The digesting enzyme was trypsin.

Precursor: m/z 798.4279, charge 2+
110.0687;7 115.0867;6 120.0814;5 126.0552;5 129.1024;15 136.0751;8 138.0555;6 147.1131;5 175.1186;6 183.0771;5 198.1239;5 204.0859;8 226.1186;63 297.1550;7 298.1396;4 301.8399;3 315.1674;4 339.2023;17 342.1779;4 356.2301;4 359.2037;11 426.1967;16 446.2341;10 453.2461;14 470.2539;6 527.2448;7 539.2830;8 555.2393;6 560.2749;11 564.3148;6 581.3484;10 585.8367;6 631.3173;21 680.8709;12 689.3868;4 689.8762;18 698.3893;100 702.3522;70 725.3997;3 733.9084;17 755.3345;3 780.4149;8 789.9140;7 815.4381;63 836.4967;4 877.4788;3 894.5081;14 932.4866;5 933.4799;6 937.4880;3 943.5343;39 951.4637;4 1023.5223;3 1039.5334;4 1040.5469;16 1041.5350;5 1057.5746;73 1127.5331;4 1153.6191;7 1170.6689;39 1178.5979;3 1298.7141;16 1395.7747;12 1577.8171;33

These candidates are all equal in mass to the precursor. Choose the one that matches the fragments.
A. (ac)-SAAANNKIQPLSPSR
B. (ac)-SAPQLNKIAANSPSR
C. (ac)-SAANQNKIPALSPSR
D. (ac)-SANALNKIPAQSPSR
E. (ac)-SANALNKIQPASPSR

B, which is (ac)-SAPQLNKIAANSPSR.

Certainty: 99%
Fragment assignments: 175.12 (y(1)+); 183.08 (b(2)-H2O+); 198.12 (PQ-CO internal); 226.12 (PQ internal); 297.16 (APQ internal); 298.14 (b(3)+); 339.20 (PQL internal); 342.18 (y(3)-NH3+); 356.23 (LNK internal); 359.20 (y(3)+); 426.20 (b(4)+); 446.23 (y(4)+); 453.25 (PQLN internal); 539.28 (b(5)+); 560.27 (y(5)+); 585.84 (y(11)++); 631.32 (y(6)+); 689.39 (y(13)-H2O++); 689.88 (y(13)-NH3++); 698.39 (y(13)++); 702.35 (y(7)+); 725.40 (y(14)-NH3++); 733.91 (y(14)++); 789.91 (precursor-NH3++); 815.44 (y(8)+); 877.48 (b(8)-NH3+); 894.51 (b(8)+); 943.53 (y(9)+); 1040.55 (y(10)-NH3+); 1057.57 (y(10)+); 1153.62 (y(11)-NH3+); 1170.67 (y(11)+); 1298.71 (y(12)+); 1395.77 (y(13)+)